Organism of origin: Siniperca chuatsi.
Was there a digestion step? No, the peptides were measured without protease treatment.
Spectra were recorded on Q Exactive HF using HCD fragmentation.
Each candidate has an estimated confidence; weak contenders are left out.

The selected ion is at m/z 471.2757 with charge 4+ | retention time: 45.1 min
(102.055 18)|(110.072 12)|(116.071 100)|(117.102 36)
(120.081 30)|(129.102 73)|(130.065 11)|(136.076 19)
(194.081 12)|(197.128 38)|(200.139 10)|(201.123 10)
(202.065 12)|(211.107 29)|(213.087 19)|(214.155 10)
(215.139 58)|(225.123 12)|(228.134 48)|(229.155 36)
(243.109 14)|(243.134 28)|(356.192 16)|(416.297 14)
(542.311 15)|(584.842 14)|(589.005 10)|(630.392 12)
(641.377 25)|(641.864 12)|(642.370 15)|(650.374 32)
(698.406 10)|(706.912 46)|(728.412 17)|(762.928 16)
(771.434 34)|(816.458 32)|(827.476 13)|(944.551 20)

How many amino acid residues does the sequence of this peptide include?
16 residues in total.

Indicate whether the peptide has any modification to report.
None to report.

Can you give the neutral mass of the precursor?
Applying (m/z − 1.00728) × 4 yields 1881.074 Da.

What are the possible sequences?
#1 VQLELNQIKGEVDRKL (confident, 99%)

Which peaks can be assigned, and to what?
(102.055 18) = immonium E|(110.072 12) = unassigned|(116.071 100) = unassigned|(117.102 36) = unassigned
(120.081 30) = unassigned|(129.102 73) = unassigned|(130.065 11) = unassigned|(136.076 19) = unassigned
(194.081 12) = unassigned|(197.128 38) = unassigned|(200.139 10) = a2|(201.123 10) = unassigned
(202.065 12) = unassigned|(211.107 29) = b2-NH3|(213.087 19) = unassigned|(214.155 10) = unassigned
(215.139 58) = unassigned|(225.123 12) = unassigned|(228.134 48) = b2|(229.155 36) = unassigned
(243.109 14) = unassigned|(243.134 28) = unassigned|(356.192 16) = int. LNQ|(416.297 14) = y3
(542.311 15) = unassigned|(584.842 14) = y10-NH3++|(589.005 10) = unassigned|(630.392 12) = y5
(641.377 25) = unassigned|(641.864 12) = y11-NH3++|(642.370 15) = y11-NH3++ isotope|(650.374 32) = y11++
(698.406 10) = y12-NH3++|(706.912 46) = y12++|(728.412 17) = unassigned|(762.928 16) = y13-NH3++
(771.434 34) = y13++|(816.458 32) = y7|(827.476 13) = unassigned|(944.551 20) = y8

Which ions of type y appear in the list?
y3, y5, y7, y8, y11, y12 and y13.

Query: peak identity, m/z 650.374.
At m/z 650.374: y11++, corresponding to the last 11 residues (NQIKGEVDRKL), charge 2+.

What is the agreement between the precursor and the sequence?
theoretical_mz=471.2744; error=+2.8 ppm.